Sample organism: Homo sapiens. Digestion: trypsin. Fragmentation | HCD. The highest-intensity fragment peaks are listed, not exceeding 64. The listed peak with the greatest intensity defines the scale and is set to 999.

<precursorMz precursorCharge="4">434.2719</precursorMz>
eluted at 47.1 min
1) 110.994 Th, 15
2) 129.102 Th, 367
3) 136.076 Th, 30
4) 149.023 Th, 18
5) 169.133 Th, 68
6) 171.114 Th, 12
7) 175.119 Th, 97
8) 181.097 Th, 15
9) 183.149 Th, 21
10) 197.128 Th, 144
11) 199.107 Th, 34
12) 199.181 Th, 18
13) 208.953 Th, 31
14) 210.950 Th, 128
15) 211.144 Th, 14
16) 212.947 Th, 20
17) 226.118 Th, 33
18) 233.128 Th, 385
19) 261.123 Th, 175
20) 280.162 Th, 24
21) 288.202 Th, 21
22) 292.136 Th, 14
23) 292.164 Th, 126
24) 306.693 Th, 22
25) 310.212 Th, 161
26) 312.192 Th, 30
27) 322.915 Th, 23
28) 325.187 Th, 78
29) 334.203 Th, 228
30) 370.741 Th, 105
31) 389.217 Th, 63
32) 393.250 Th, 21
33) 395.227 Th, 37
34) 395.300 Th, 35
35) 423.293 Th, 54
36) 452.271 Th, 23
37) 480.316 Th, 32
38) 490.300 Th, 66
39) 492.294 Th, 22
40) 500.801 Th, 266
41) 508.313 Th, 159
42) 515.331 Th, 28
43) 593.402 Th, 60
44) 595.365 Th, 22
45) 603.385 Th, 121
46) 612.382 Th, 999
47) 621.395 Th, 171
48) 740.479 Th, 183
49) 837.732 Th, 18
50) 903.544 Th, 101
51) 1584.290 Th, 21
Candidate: LPTPVLLPYKPQVIR
Posterior probability: 0.99
Mods: none | Chemical formula: C84H140N20O19 | Calculated mass: 1733.0604 Da | Share of listed intensity explained: 85% | Source protein: MMS19 nucleotide excision repair protein homolog (MMS19, Q96T76) | Residues: 984-998 | Stretches of unproven order: L1-P2, P4-V5, Q12-V13
Ions assigned:
mz,ion
136.076,imm. Y
169.133,internal PV-CO
171.114,internal PT-CO
175.119,y1
181.097,internal PT-H2O
183.149,a2
197.128,internal PV
199.107,internal PT
211.144,b2
226.118,internal PQ
233.128,internal PY-CO
261.123,internal PY
288.202,y2
292.164,internal YK
306.693,y5++
310.212,internal PVL
312.192,b3
325.187,internal PQV
334.203,y8+++
370.741,y6++
389.217,internal PYK
395.227,internal PTPV
423.293,internal PVLL
452.271,y7++
480.316,a5
490.300,b5-H2O
492.294,y8-NH3++
500.801,y8++
508.313,b5
515.331,y4
593.402,a6
595.365,y5-NH3
603.385,b6-H2O
612.382,y5
621.395,b6
740.479,y6
903.544,y7